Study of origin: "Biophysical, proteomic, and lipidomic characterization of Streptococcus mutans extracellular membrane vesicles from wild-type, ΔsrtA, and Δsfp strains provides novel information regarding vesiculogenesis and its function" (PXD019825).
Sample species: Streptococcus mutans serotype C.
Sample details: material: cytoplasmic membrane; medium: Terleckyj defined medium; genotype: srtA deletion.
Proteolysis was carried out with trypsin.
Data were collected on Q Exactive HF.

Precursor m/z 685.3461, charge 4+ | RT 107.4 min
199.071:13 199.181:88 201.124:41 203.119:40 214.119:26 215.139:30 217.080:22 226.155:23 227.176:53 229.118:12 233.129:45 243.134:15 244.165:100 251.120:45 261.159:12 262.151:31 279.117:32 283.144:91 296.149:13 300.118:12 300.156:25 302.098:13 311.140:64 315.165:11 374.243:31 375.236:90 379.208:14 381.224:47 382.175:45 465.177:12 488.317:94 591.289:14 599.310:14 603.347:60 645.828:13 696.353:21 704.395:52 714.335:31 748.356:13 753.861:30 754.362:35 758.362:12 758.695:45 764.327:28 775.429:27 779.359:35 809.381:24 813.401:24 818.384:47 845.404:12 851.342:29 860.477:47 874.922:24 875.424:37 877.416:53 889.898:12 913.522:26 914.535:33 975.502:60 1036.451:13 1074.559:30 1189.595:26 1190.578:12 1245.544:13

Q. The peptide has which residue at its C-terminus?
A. Lysine (K).

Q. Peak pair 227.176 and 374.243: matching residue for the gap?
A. They sit 147.067 apart, and that matches phenylalanine (F) (residue mass 147.068).

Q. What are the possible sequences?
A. IIFMADGEILEDTTDVDGFFKHPK
Chance of being right: 0.90

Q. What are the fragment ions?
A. 244.165 y2, 199.181 a2, 975.502 y8, 227.176 b2, 877.416 b8, 381.224 y3, 860.477 y7, 818.384 y14++, 875.424 y15++ isotope, 754.362 y13++ isotope, 374.243 b3, 1074.559 y9, 753.861 y13++, 1189.595 y10, 300.156 int. GEI, 809.381 y14-H2O++, 874.922 y15++, 226.155 y2-H2O, 696.353 y12++, 748.356 b7, 645.828 y11++, 302.098 int. DGE, 465.177 int. FMAD

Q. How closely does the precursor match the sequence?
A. Compared with the calculated m/z (685.3400), the error amounts to +8.9 ppm.